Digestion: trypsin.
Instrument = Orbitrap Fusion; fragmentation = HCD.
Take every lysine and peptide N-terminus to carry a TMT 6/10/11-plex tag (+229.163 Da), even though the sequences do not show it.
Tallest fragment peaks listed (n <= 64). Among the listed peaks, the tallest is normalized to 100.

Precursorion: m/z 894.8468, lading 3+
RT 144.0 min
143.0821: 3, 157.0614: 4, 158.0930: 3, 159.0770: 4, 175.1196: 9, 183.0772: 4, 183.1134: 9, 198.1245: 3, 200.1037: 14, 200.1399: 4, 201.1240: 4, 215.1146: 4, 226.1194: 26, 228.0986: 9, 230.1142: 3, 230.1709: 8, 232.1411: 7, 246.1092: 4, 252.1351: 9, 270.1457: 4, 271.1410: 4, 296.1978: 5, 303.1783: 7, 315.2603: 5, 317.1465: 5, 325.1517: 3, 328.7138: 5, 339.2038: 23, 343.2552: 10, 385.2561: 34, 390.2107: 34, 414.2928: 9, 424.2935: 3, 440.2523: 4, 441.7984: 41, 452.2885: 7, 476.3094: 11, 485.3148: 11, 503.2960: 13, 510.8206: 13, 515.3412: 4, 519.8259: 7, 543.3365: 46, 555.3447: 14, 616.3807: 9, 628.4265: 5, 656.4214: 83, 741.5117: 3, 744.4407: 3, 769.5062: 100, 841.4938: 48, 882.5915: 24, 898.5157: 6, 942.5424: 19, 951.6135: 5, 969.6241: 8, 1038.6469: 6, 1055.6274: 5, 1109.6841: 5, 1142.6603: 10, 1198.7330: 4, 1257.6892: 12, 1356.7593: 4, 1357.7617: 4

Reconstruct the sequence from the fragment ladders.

The neutral mass is 2681.519 Da for the 3+ precursor at m/z 894.8468.

y ladder (C-terminus first), start = water + proton (19.018):
y1 175.1196: +156.1018 = R
y2 232.1411: +57.0215 = G
y3 303.1783: +71.0372 = A
y4 390.2107: +87.0324 = S
y5 503.2960: +113.0853 = L/I
y6 616.3807: +113.0847 = L/I
y7 744.4407: +128.0600 = Q
y8 841.4938: +97.0531 = P
y9 942.5424: +101.0486 = T
y10 1055.6274: +113.0850 = L/I
y11 1142.6603: +87.0329 = S
y12 1257.6892: +115.0289 = D
y13 1356.7593: +99.0701 = V
Delta (MH+ - last y): 1325.77 = a stretch of undetermined residues

b ladder as read from the N-terminus, with a proton (1.007) as the base:
b1 343.2552: +342.2479 = L/I with the terminal +229.16
b2 414.2928: +71.0376 = A
b3 543.3365: +129.0437 = E
b4 656.4214: +113.0849 = L/I
b5 769.5062: +113.0848 = L/I
b6 882.5915: +113.0853 = L/I
b7 969.6241: +87.0326 = S
b? 1198.7330: +229.1089 = a gap (could be Q + T, in either order)

From b 1198.7330, y 1356.7593 and the neutral mass: 128.04 = Q

Result: LAELLLS{229.1089}QVDSLTPQLLSAGR, incomplete where a mass is shown. Mass does not tell L from I, so L stands for either.

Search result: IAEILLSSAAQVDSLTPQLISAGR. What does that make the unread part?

229.1089 Da is SAA, whose residues add up to 229.106.
Total: 2681.517 Da calculated, 2681.519 Da from the precursor.

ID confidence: 99%
Ion assignments:
143.0821,int. AA
158.0930,y(1)-NH3
159.0770,int. SA
175.1196,y(1)
183.1134,int. LS-H2O
198.1245,int. PQ-CO
200.1037,int. AQ
201.1240,int. LS
215.1146,y(2)-NH3
226.1194,int. PQ
228.0986,int. SSA-H2O
230.1142,int. SAA
230.1709,cleaved tag
232.1411,y(2)
246.1092,int. SSA
271.1410,int. AAQ
303.1783,y(3)
315.2603,a(1)
317.1465,int. SSAA
339.2038,int. PQL
343.2552,b(1)
390.2107,y(4)
414.2928,b(2)
440.2523,int. LTPQ
452.2885,int. PQLI
503.2960,y(5)
515.3412,a(3)
543.3365,b(3)
616.3807,y(6)
628.4265,a(4)
656.4214,b(4)
741.5117,a(5)
744.4407,y(7)
769.5062,b(5)
841.4938,y(8)
882.5915,b(6)
942.5424,y(9)
951.6135,b(7)-H2O
969.6241,b(7)
1038.6469,b(8)-H2O
1055.6274,y(10)
1109.6841,b(9)-H2O
1142.6603,y(11)
1198.7330,b(10)
1257.6892,y(12)
1356.7593,y(13)
1357.7617,y(13) isotope